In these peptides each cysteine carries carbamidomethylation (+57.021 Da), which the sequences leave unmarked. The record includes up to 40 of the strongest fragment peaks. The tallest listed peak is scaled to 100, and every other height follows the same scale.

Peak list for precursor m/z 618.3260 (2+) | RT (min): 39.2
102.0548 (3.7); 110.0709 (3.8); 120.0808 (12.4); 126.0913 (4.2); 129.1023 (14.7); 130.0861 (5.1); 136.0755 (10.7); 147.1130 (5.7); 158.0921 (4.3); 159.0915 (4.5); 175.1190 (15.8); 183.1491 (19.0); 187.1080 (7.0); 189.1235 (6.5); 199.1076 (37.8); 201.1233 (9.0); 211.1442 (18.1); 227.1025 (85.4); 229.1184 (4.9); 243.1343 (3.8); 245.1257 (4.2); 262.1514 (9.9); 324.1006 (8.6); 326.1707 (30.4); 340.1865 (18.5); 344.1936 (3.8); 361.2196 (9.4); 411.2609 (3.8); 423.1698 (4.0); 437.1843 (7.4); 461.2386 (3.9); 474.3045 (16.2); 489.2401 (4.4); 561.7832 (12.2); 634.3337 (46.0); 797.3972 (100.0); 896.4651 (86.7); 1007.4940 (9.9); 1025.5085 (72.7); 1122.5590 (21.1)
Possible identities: {"LPEVYCIVSR": "99%"}
Mods: only the fixed ones
Mass error: -0.4 ppm
Bonds covered: 9 of 9
Neutral mass: 1234.637 Da
Peak annotations:
mz,ion
175.1190,y1
262.1514,y2
361.2196,y3
474.3045,y4
634.3337,y5
797.3972,y6
896.4651,y7
1025.5085,y8
1122.5590,y9
561.7832,y9 2+
211.1442,b2
340.1865,b3
158.0921,y1-NH3
245.1257,y2-NH3
344.1936,y3-NH3
1007.4940,y8-H2O
183.1491,a2
187.1080,int. VS
199.1076,int. PE-CO
201.1233,int. EV-CO
227.1025,int. PE
229.1184,int. EV
324.1006,int. YC
326.1707,int. PEV
423.1698,int. VYC
437.1843,int. YCI
102.0548,Imm-E
136.0755,Imm-Y

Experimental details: Sample details: run type: standard. Peptide fragmentation: HCD. Material: synthetic peptides.